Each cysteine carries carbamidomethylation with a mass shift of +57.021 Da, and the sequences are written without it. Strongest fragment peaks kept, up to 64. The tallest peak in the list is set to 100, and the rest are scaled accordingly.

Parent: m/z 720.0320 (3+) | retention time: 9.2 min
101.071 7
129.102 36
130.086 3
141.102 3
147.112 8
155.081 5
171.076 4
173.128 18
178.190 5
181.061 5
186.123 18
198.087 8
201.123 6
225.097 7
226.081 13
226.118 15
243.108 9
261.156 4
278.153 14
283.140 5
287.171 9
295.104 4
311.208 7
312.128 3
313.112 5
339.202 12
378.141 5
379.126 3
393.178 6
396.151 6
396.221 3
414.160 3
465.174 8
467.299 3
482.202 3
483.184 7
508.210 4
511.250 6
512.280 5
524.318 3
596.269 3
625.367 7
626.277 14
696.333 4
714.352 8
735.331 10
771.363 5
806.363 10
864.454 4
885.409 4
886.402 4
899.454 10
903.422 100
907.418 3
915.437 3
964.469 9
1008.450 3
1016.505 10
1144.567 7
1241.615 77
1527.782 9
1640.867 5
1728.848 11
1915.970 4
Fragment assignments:
147.112,y1
278.153,y2
393.178,y3
508.210,y4
735.331,y6
806.363,y7
903.422,y8
1016.505,y9
1144.567,y11
1241.615,y12
1527.782,y15
1640.867,y16
864.454,y17 2+
1915.970,y19
243.108,b2
129.102,y1-H2O
130.086,y1-NH3
885.409,y8-H2O
886.402,y8-NH3
225.097,b2-H2O
226.081,b2-NH3
312.128,b3-H2O
313.112,b3-NH3
414.160,b4-NH3
771.363,b8-H2O
899.454,b9-H2O
101.071,a1
714.352,precursor-NH3 3+
155.081,PG internal
173.128,SL-CO internal
186.123,GK internal
201.123,SL internal
226.118,PGA internal
283.140,PAN internal
287.171,TGK internal
339.202,PGAL internal
396.221,LPAN internal
511.250,PANLD internal
626.277,PANLDD internal
Leading candidate: QNSTSLTGKPGALPANLDDMK
ID confidence: 99%
Theoretical neutral mass: 2157.0736 Da
Precursor error: +0.3 ppm
Bonds covered: 14 of 20
Measured neutral mass: 2157.074 Da

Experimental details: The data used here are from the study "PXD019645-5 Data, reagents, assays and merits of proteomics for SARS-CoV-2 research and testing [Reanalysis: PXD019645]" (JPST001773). Cell lysate digested and fractionated offline (about 48 fractions); fractions analysed by LC-MS/MS on an Orbitrap Fusion Lumos, processed with MaxQuant. Protein cleavage by trypsin. Which instrument? Orbitrap Fusion Lumos.